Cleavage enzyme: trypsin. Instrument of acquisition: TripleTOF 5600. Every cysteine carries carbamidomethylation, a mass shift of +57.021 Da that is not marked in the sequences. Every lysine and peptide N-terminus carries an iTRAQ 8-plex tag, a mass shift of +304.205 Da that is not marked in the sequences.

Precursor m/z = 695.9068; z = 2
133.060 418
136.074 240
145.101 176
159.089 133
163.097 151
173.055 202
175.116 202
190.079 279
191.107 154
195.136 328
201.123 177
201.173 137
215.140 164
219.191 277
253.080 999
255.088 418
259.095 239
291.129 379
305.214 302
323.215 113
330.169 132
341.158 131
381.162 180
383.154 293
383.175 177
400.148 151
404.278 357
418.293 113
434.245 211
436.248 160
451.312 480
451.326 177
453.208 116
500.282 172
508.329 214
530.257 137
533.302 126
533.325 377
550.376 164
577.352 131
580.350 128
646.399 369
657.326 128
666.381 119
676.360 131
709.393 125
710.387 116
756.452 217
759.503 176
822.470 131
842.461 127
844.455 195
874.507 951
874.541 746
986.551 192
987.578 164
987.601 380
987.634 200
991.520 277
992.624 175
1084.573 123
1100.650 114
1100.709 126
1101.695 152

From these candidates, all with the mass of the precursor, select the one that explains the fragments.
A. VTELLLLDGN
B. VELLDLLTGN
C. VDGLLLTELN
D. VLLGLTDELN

B

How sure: 99%
Labelled peaks: 133.060 -> y_1, 190.079 -> y_2, 291.129 -> y_3, 404.278 -> b_1, 533.325 -> b_2, 646.399 -> b_3, 759.503 -> b_4, 874.507 -> b_5, 987.601 -> b_6, 173.055 -> y_2-17, 305.214 -> tag ion